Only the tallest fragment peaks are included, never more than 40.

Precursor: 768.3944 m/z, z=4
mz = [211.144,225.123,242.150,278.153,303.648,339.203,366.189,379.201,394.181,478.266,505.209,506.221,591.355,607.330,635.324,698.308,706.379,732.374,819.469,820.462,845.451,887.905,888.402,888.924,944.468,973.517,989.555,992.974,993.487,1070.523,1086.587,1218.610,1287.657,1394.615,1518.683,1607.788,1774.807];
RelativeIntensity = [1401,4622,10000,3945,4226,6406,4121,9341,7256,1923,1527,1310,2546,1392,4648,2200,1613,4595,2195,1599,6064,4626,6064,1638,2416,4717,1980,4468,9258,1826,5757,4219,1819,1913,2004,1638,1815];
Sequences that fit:
1. LQANAHPIQLPIGAEDDFEGIIDLVTMK with a sodium ion in place of a proton (+21.982 Da); the site is not settled	high, 90%
Protein's organism: Streptococcus mutans
Peaks accounted for: {"y2": 278.153, "y3": 379.201, "y4": 478.266, "y5": 591.355, "y6": 706.379, "y7": 819.469, "y9": 989.555, "y11": 1287.657, "y16": 1774.807, "y16++": 887.905, "y17++": 944.468, "y18++": 992.974, "y22++": 1218.610, "b2": 242.150, "b6": 635.324, "b7": 732.374, "b8": 845.451, "b9": 973.517, "b10": 1086.587, "b2-NH3": 225.123, "a6": 607.330, "int PI": 211.144, "int PIQ": 339.203, "int ANAH": 394.181, "y16++ isotope": 888.402}

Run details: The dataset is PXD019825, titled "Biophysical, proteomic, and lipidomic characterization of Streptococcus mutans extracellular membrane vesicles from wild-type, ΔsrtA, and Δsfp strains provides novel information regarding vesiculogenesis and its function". The sample analysed here came from Streptococcus mutans serotype C. Sample conditions: material: cytoplasmic membrane; medium: Terleckyj defined medium; genotype: srtA deletion. The enzyme used for digestion was trypsin. Instrument | Q Exactive HF.